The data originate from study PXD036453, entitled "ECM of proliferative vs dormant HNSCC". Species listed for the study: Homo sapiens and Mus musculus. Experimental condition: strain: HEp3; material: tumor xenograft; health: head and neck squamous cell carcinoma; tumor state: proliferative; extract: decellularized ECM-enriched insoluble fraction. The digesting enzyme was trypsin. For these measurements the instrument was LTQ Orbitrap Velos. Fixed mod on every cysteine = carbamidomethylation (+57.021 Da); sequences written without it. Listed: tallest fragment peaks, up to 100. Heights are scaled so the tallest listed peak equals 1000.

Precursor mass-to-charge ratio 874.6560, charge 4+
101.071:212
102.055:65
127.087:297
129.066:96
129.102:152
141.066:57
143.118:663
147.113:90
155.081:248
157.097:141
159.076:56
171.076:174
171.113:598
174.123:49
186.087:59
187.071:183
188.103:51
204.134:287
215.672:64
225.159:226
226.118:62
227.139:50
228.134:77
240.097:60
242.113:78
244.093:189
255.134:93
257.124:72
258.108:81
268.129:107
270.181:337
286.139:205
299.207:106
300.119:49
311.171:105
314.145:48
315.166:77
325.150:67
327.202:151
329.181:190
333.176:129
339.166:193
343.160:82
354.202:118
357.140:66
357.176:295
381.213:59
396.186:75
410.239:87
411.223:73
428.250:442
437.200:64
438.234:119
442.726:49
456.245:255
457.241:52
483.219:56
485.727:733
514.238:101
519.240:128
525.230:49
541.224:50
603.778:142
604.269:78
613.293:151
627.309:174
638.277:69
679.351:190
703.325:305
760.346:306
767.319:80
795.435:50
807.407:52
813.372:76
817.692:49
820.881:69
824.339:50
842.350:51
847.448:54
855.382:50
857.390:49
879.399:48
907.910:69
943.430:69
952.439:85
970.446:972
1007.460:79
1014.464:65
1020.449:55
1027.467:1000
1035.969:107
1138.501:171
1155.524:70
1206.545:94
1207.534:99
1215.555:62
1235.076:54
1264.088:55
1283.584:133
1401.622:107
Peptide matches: unknown